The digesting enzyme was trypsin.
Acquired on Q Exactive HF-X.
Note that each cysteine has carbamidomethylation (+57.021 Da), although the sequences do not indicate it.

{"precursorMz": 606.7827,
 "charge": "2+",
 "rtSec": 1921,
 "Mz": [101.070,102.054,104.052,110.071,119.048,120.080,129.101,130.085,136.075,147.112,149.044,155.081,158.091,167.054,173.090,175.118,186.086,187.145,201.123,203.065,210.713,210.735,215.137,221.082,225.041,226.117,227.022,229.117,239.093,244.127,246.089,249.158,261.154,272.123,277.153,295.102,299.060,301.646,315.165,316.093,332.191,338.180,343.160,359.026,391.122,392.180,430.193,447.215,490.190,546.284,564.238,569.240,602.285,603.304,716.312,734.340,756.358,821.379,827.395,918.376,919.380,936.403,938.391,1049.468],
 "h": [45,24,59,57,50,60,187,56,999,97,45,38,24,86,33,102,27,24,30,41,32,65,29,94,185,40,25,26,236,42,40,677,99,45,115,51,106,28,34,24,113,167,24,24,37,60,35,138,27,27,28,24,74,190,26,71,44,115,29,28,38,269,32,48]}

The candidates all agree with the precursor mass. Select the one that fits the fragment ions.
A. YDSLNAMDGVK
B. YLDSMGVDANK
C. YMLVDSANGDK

The answer is B, YLDSMGVDANK. b and y ions that find a matching peak: 2 for A, 11 for B and 1 for C.

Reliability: 99%
What each peak is:
147.112 → y1
261.154 → y2
332.191 → y3
447.215 → y4
546.284 → y5
603.304 → y6
734.340 → y7
821.379 → y8
936.403 → y9
277.153 → b2
392.180 → b3
129.101 → y1-H2O
130.085 → y1-NH3
244.127 → y2-NH3
315.165 → y3-NH3
430.193 → y4-NH3
919.380 → y9-NH3
249.158 → a2
158.091 → int. AN-CO
186.086 → int. AN
201.123 → int. LD-CO
203.065 → int. DS
229.117 → int. LD
272.123 → int. GVD
343.160 → int. GVDA
104.052 → Imm-M
136.075 → Imm-Y